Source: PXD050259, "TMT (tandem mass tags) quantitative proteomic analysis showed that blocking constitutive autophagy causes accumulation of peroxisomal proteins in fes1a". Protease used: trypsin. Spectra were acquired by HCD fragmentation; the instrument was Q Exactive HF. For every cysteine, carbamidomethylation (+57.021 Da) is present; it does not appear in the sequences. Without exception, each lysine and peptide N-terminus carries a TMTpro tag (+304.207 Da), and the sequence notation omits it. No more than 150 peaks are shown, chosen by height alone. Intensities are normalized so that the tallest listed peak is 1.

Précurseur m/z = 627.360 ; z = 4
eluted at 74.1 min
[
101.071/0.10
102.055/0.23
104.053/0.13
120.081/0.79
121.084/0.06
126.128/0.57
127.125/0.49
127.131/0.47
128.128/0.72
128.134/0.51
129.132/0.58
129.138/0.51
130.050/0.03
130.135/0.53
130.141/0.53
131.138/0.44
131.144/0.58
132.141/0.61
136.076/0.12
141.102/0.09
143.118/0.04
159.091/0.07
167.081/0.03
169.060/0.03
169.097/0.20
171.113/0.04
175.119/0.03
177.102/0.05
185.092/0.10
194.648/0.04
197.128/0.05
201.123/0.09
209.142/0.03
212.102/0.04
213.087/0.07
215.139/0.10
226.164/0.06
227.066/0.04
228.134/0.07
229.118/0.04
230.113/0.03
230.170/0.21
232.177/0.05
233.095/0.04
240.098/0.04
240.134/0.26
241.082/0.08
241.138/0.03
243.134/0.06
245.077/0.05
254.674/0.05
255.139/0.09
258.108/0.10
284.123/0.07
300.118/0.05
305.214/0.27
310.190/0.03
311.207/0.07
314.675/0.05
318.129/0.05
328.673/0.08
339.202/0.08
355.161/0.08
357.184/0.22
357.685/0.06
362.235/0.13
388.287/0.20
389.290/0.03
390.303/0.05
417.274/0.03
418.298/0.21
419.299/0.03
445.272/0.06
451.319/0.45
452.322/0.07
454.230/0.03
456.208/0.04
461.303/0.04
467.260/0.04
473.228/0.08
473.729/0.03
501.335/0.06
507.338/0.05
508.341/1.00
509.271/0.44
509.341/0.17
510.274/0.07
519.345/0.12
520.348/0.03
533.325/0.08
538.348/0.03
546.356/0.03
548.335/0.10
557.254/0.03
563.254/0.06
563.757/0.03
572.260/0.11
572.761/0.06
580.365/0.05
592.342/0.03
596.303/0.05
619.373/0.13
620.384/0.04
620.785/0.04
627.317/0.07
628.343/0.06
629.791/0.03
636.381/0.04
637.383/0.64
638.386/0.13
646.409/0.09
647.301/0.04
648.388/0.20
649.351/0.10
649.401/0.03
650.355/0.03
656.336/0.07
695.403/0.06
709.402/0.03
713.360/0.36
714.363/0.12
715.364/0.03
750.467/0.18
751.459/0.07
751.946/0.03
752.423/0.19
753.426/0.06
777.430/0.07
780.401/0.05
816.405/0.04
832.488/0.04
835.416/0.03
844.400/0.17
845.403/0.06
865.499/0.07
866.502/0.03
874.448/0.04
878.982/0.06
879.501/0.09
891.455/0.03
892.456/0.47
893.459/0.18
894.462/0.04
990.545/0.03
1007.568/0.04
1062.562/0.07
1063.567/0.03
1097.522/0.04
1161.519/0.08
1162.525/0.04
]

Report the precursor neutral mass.
The m/z less the proton mass (1.00728), all multiplied by 4, is 2505.411 Da.

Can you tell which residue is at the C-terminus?
Lysine, symbol K.

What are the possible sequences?
1) LTEEDLGFKDLEGK 99%

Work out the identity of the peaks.
y1 = 451.319; y1^2+ = 226.164; y2 = 508.341; y2^2+ = 254.674; y3 = 637.383; y4 = 750.467; y5 = 865.499; y6^2+ = 649.401; b1 = 418.298; b2 = 519.345; b3 = 648.388; b4 = 777.430; b5 = 892.456; b7 = 1062.562; b10^2+ = 878.982; y3-H2O = 619.373; y3-H2O^2+ = 310.190; b2-H2O = 501.335; b5-H2O = 874.448; a1 = 390.303; LG-CO internal = 143.118; LG internal = 171.113; DL-CO internal = 201.123; LE-CO internal = 215.139; ED-H2O internal = 227.066; DL internal = 229.118; LE internal = 243.134; ED internal = 245.077; KD internal = 548.335; FKD internal = 695.403; GFKD internal = 752.423; E immonium = 102.055; F immonium = 120.081; tag ion = 305.214; reporter ion = 126.128; reporter ion = 127.125; reporter ion = 127.131; reporter ion = 128.128; reporter ion = 128.134; reporter ion = 129.132; reporter ion = 129.138; reporter ion = 130.135; reporter ion = 130.141; reporter ion = 131.138; reporter ion = 131.144; reporter ion = 132.141; F immonium M+1 = 121.084; b1 M+1 = 419.299; y1 M+1 = 452.322; y2 M+1 = 509.341; b2 M+1 = 520.348; y3 M+1 = 638.386; GFKD internal M+1 = 753.426; y5 M+1 = 866.502; b5 M+1 = 893.459; b5 M+2 = 894.462; b7 M+1 = 1063.567

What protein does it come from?
Patellin-6 (PATL6, Q9SCU1), residues 118 to 131; the same sequence is also encoded elsewhere (other genes: 1).